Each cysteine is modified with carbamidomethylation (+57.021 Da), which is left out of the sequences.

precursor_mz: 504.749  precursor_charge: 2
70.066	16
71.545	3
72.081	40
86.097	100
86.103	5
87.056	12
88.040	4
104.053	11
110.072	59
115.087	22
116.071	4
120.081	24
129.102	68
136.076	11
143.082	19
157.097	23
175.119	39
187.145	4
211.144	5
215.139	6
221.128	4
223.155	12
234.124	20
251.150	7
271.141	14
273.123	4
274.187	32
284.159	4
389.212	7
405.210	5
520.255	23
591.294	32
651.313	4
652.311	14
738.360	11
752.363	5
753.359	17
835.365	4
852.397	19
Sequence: GVNFAMVDR (0.99)
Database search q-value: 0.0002
Peaks accounted for:
a2: 129.102
imm V: 72.081
y1: 175.119
y5: 591.294
imm F: 120.081
b2: 157.097
y4: 520.255
y7: 852.397
b3: 271.141
imm N: 87.056
y6: 738.360
imm M: 104.053
y3: 389.212
y7-NH3: 835.365
imm D: 88.040
y2-NH3: 273.123

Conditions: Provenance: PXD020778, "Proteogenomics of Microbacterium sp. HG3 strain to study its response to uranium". The sample derives from Microbacterium sp. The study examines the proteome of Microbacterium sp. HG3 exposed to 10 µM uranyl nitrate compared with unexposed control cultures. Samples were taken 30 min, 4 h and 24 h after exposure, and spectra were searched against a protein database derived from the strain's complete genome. Experimental condition: strain: HG3. Digest: trypsin. Acquired on Q Exactive HF.